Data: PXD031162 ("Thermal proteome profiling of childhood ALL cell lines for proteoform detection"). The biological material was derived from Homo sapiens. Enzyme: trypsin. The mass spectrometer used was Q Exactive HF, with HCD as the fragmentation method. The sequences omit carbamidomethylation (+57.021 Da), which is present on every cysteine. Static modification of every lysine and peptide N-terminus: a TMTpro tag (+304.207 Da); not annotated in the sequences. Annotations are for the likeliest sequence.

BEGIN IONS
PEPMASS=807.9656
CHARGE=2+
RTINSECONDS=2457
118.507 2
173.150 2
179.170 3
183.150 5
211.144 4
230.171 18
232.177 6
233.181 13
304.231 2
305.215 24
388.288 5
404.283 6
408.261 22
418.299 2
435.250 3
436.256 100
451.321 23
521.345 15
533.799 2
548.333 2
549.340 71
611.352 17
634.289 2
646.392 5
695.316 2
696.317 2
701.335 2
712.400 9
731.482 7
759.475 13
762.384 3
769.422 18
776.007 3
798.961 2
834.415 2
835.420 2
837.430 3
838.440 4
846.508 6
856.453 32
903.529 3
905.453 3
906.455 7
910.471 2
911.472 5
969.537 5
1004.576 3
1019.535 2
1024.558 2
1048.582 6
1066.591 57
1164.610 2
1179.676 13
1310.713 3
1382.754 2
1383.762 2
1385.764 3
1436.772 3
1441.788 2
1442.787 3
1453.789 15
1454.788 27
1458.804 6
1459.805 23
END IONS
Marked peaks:
- y1 +K, 451.321
- y2 +C, 611.352
- y3 +T, 712.400
- y4 +G, 769.422
- y5 +S, 856.453
- y6 +I, 969.537
- y7 +P, 1066.591
- y7²⁺, 533.799
- y8 +L, 1179.676
- b1 +M, 436.256
- b2 +L, 549.340
- b3 +P, 646.392
- b4 +I, 759.475
- b5 +S, 846.508
- b6 +G, 903.529
- b7 +T, 1004.576
- b8 +C, 1164.610
- y5-H2O, 838.440
- y7-H2O, 1048.582
- a1, 408.261
- a2, 521.345
- a4, 731.482
- precursor-H2O²⁺, 798.961
- internal LP-CO, 183.150
- internal LP, 211.144
- whole tag, 305.215
Suggested sequence: MLPISGTCK
Confidence in the match: confident
Competing matches: -
Mods: only the fixed ones; Precursor mass error: +2.2 ppm; Bond coverage: 8 of 8; Measured neutral mass: 1613.917 Da